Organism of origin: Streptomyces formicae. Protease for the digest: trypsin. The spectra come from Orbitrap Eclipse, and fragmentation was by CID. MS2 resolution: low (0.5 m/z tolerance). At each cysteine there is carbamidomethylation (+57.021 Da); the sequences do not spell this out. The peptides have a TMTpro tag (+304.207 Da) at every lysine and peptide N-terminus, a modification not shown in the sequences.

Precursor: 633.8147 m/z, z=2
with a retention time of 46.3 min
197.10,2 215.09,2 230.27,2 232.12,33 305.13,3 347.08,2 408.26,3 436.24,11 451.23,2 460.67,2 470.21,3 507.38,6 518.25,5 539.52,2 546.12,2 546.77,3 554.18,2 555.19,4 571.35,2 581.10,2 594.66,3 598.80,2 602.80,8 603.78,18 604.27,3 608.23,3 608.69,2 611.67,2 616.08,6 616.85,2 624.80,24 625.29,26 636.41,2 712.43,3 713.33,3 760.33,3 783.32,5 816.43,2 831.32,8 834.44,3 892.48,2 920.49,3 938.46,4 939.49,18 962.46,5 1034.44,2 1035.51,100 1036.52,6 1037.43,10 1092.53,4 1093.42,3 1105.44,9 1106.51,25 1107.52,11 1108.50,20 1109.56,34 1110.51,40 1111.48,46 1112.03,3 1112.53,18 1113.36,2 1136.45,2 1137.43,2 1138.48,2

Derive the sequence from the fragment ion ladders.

At charge 2+, a precursor m/z of 633.8147 gives a neutral mass of 1265.615 Da.

y ladder, read from the C-terminal end, beginning with water plus a proton (19.018):
y2 232.12: +213.10 = a gap that may be G + R, or N + V (this step gives no order)
y3 347.08: +114.96 = D
y? 760.33: +413.25 = a gap (residues unknown)
y? 831.32: +70.99 = A
Whole peptide (MH+) minus the last y ion: 435.30 = M with the terminal +304.21

b ions: N-terminus first, starting mass one proton (1.007):
b1 436.24: +435.23 = M with the terminal +304.21
b2 507.38: +71.14 = A
b4 783.32: +275.94 = a gap that may be E + F, or E + M(+15.99), or L/I + Y (this step gives no order)
b5 920.49: +137.17 = H
b6 1035.51: +115.02 = D
b7 1092.53: +57.02 = G
Spacing between the final b ion and MH+ minus water: 156.08 = R

The steps fix MA<275.94>HDGR, where a mass stands for residues that they leave open.

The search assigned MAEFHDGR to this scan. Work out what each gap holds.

- EF: calculated 276.111, observed 275.94
Whole peptide: calculated 1265.615 Da, measured 1265.615.

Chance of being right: 0.99
Fragment annotation: 1035.51 -> b6 | 232.12 -> y2 | 624.80 -> parent-H2O++ | 436.24 -> b1 | 831.32 -> y7 | 1036.52 -> b6 isotope | 507.38 -> b2 | 783.32 -> b4 | 1092.53 -> b7 | 608.23 -> a3 | 920.49 -> b5 | 1093.42 -> b7 isotope | 760.33 -> y6 | 408.26 -> a1 | 347.08 -> y3 | 215.09 -> y2-NH3